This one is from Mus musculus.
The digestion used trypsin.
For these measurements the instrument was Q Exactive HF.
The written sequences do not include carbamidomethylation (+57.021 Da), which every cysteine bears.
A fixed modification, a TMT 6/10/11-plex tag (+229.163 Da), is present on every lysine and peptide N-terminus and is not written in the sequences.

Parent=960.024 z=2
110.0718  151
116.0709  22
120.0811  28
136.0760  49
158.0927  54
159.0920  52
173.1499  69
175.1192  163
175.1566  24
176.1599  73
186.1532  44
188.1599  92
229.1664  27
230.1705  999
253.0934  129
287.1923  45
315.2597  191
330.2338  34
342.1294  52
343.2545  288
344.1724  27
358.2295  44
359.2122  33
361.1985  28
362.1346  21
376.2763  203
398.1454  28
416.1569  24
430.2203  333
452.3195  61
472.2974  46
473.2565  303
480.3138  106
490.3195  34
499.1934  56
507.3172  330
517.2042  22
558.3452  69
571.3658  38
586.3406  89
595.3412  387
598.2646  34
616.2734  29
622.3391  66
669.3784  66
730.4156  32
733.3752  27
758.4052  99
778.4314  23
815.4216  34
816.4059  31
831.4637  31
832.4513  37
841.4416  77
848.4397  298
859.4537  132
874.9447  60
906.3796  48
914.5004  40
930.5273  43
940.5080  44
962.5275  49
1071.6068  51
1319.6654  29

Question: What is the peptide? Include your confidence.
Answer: LHDYTVLPEDMK - 99%

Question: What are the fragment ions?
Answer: [(110.0718, "imm(H)"), (136.0760, "imm(Y)"), (230.1705, "cleaved tag"), (253.0934, "internal HD"), (315.2597, "a1"), (342.1294, "internal PED"), (343.2545, "b1"), (376.2763, "y1"), (416.1569, "internal HDY"), (452.3195, "a2"), (480.3138, "b2"), (507.3172, "y2"), (517.2042, "internal HDYT"), (595.3412, "b3"), (622.3391, "y3"), (733.3752, "y4-H2O"), (758.4052, "b4"), (841.4416, "b5-H2O"), (848.4397, "y5"), (859.4537, "b5"), (940.5080, "b6-H2O"), (1071.6068, "b7")]

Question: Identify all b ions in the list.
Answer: b1, b2, b3, b4, b5 and b7.

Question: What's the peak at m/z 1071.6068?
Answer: The ion observed at m/z 1071.6068 is b7. It represents the first 7 residues (LHDYTVL), charge 1+.